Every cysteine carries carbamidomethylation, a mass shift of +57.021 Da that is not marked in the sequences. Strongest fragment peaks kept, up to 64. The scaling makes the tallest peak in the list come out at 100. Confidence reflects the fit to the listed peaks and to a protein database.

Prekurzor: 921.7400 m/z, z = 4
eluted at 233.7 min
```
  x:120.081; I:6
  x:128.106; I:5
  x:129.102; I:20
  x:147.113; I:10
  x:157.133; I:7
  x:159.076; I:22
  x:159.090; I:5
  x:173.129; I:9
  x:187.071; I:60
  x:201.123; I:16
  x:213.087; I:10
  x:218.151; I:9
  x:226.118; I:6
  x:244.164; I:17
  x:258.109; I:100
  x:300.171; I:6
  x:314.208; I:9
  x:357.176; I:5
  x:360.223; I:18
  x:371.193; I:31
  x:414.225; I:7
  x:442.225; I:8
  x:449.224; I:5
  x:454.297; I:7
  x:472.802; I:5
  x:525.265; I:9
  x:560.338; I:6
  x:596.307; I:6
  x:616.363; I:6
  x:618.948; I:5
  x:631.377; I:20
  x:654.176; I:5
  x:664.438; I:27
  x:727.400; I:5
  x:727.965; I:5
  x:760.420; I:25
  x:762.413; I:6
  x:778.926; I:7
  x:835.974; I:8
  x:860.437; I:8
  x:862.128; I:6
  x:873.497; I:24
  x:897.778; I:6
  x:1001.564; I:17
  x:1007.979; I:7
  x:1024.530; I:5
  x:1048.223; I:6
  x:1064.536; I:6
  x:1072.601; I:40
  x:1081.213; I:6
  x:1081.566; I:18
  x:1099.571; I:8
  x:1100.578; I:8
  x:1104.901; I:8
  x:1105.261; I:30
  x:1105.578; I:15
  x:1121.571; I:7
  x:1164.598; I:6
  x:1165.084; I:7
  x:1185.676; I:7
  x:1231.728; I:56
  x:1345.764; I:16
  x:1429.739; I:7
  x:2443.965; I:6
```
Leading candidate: DAALATALGDKKSLEGDLEDLKDQIAQLEASLAAAK as its M+1 isotope (65%); DAALATALGDKKSLEGDLEDLKDQ[Deamidated]IAQLEASLAAAK (25%)
Deamidation and a 13C precursor both add about 1 Da.
Protein: Lamin-B1 (LMNB1, P20700)
Residues: 146-181
Measured neutral mass: 3682.931 Da (M+1 peak)
Marked peaks under the best match: 129.102 y1-18; 147.113 y1; 159.076 a2; 187.071 b2; 201.123 y2-17; 218.151 y2; 258.109 b3; 357.176 int. DQI; 360.223 y4; 371.193 b4; 442.225 b5; 525.265 b6-18; 560.338 y6; 596.307 b7-18; 631.377 y7; 727.400 b8; 760.420 y8; 762.413 b16-18(2+); 778.926 y15(2+); 873.497 y9; 1001.564 y10; 1072.601 y11; 1164.598 y22(2+); 1185.676 y12

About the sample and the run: Sampled organism(s): Homo sapiens. Recorded for this sample: material: peripheral blood mononuclear cells; treatment: inflammatory stimulation plus dexamethasone; extract: nuclear proteins; method: Q Exactive LC-MS/MS. Digest: trypsin. Fragmentation used: HCD.